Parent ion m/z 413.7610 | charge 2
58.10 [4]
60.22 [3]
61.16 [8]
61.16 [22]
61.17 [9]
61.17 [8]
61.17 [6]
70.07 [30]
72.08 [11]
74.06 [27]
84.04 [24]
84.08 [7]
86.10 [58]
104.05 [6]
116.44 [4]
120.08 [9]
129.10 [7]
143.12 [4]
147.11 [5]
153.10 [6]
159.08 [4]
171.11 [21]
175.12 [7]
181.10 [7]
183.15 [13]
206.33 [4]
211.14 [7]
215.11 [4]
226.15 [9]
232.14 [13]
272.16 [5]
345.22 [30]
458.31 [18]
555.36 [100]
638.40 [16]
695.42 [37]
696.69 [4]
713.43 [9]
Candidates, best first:
* LGTPLLGR | secure
Molecular formula: C37H67N11O10
Theoretical neutral mass: 825.5072 Da
Cleavages seen: 7 of 7
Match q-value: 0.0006
Protein: Chaperonin containing TCP1 subunit 8-like 1 (Cct8l1, Q80YT3)
Position in protein: 338-345
Protein's organism: Mus musculus
Observed mass: 825.507 Da
Residues whose order the peaks leave open: none
Peak assignments:
y5 555.36
imm L/I 86.10
y7-H2O 695.42
y3 345.22
imm P 70.07
imm T 74.06
b2 171.11
y4 458.31
y6-H2O 638.40
y2 232.14
PL-CO internal 183.15
y7 713.43
PL internal 211.14
y1 175.12
b2-H2O 153.10
b3 272.16
a2 143.12
GT internal 159.08
y2-NH3 215.11

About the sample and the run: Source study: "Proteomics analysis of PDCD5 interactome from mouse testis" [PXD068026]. Sampled organism(s): Mus musculus. Enzyme: trypsin. The instrument was Q Exactive Plus. Multiply charged fragments may be listed at their singly charged m/z, since the data were charge-deconvoluted.